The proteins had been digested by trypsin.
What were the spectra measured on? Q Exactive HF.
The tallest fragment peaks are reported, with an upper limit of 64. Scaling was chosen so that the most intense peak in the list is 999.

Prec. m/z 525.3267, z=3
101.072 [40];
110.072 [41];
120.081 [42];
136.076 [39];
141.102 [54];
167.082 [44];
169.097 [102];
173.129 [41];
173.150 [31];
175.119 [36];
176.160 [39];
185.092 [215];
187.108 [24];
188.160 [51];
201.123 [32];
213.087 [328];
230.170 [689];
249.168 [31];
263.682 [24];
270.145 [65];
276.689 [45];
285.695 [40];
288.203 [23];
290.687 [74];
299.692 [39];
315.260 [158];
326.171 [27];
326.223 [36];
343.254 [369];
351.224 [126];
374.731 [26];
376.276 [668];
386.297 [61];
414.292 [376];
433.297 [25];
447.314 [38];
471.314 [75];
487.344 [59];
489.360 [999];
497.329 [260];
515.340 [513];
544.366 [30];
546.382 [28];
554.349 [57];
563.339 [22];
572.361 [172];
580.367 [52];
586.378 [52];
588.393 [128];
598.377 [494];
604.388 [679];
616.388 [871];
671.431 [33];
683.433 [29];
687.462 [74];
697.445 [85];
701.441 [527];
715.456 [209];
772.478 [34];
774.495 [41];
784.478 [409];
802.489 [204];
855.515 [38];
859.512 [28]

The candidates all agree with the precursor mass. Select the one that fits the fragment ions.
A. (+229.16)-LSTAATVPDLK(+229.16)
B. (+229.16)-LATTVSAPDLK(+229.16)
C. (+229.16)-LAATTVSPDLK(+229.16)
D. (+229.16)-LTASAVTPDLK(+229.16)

Selected: B, (+229.16)-LATTVSAPDLK(+229.16). For the b and y ions, the match counts are 6 for A, 13 for B, 8 for C and 9 for D.

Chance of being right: 0.99
Peak annotations: 376.276 y1+, 489.360 y2+, 604.388 y3+, 701.441 y4+, 351.224 y4++, 772.478 y5+, 859.512 y6+, 343.254 b1+, 414.292 b2+, 515.340 b3+, 616.388 b4+, 715.456 b5+, 802.489 b6+, 586.378 y3-H2O+, 683.433 y4-H2O+, 497.329 b3-H2O+, 598.377 b4-H2O+, 697.445 b5-H2O+, 784.478 b6-H2O+, 855.515 b7-H2O+, 315.260 a1+, 386.297 a2+, 487.344 a3+, 588.393 a4+, 687.462 a5+, 774.495 a6+, 141.102 int AP-CO, 169.097 int AP, 173.129 int TV-CO, 185.092 int PD-CO, 187.108 int VS, 201.123 int TV, 213.087 int PD, 326.171 int PDL, 230.170 cleaved tag